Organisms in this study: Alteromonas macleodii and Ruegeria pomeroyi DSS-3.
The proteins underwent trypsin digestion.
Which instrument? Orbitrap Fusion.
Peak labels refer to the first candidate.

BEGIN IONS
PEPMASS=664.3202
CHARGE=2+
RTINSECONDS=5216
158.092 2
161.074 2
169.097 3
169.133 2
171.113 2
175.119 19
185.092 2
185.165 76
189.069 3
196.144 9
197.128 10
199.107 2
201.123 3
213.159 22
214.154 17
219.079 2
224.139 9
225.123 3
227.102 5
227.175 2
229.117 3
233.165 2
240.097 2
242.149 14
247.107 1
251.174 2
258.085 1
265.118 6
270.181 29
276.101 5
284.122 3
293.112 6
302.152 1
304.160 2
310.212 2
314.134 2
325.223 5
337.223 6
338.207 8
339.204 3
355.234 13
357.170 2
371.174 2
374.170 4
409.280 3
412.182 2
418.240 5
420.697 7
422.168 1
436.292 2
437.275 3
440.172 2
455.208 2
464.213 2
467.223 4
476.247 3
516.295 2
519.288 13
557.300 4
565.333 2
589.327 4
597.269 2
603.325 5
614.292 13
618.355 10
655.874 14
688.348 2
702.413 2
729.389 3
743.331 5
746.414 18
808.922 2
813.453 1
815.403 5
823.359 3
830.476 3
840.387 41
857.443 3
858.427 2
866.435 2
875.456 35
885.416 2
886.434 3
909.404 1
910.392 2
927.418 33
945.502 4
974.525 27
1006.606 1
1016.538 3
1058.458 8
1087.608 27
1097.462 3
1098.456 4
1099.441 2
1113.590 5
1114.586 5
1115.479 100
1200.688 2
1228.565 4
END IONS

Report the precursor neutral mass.
1326.626 Da [(m/z − 1.00728) × 2].

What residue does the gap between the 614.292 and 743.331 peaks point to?
The gap comes to 129.039. The residue that fits is glutamate (E), residue mass 129.043.

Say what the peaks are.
{"y9": 1115.479, "a2": 185.165, "y6": 840.387, "y7": 927.418, "b3": 270.181, "b2": 213.159, "y1": 175.119, "y4": 614.292, "y8": 1058.458, "y6 2+": 420.697, "YE internal": 293.112, "YE-CO internal": 265.118, "GMS internal": 276.101, "y5": 743.331, "PE internal": 227.102, "y10": 1228.565, "y3": 467.223, "y9-NH3": 1098.456, "PEF internal": 374.170, "GM internal": 189.069, "y6-NH3": 823.359, "y9-H2O": 1097.462, "IG internal": 171.113, "y1-NH3": 158.092, "GM-CO internal": 161.074, "PE-CO internal": 199.107, "y2": 304.160, "SPE internal": 314.134, "y7 2+": 464.213, "MS internal": 219.079, "y7-H2O 2+": 455.208, "SP internal": 185.092, "y4-NH3": 597.269, "y6-NH3 2+": 412.182, "y7-NH3": 910.392, "y7-H2O": 909.404, "IGM internal": 302.152}

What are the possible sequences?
{"VIGMSPEFYER": "99%"}
Probable second peptide in the scan: QLLVEQVTGSVR/2 at m/z 664.88, with b2 242.149, b3 355.234, y4 418.240, y5 519.288, y6 618.355, y7 746.414, y8 875.456, y9 974.525, y10 1087.608, y11 1200.688